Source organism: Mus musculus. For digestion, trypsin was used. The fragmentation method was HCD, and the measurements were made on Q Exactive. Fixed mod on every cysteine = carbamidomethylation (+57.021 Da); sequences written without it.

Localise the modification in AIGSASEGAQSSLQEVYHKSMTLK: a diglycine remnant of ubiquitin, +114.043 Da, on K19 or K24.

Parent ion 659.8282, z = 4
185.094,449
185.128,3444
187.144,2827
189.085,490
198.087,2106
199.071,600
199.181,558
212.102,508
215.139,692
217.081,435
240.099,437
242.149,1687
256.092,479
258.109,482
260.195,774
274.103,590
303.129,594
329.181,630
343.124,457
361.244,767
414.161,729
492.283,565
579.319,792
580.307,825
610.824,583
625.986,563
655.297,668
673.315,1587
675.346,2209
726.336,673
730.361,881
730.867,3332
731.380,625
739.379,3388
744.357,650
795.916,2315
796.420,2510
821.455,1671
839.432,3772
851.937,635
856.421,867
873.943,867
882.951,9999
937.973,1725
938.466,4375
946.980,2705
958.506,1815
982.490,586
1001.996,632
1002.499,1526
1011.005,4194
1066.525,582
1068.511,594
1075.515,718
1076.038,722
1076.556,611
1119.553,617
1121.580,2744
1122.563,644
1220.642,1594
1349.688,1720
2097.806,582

Modified at K19: AIGSASEGAQSSLQEVYHK[+114.0429]SMTLK. K19 fits y2 at 260.195, y3 at 361.244 and y5 at 579.319; the alternative, K24, fails to.

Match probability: 99%
Identified fragments: b2 = 185.13; int. TL-CO = 187.14; int. SE-CO = 189.09; int. SE-H2O = 199.07; int. TL = 215.14; int. SE = 217.08; int. QE-H2O = 240.10; b3 = 242.15; int. SEG-H2O = 256.09; int. QE = 258.11; y2 = 260.20; int. SEG = 274.10; int. QSS = 303.13; b4 = 329.18; y3 = 361.24; y4 = 492.28; y5 = 579.32; y9^2 = 610.82; b8-H2O = 655.30; b8 = 673.32; y10^2 = 675.35; b9-H2O = 726.34; y11-H2O^2 = 730.36; y11-NH3^2 = 730.87; y11^2 = 739.38; b9 = 744.36; y12^2 = 795.92; y12^2 M+1 = 796.42; y6 = 821.46; y13^2 = 839.43; y14-H2O^2 = 873.94; y14^2 = 882.95; y15-H2O^2 = 937.97; y15-NH3^2 = 938.47; y15^2 = 946.98; y7 = 958.51; y16^2 = 982.49; y17-H2O^2 = 1002.00; y17-NH3^2 = 1002.50; y17^2 = 1011.01; y18-H2O^2 = 1066.53; y18^2 = 1075.52; y8 = 1121.58; y9 = 1220.64; y10 = 1349.69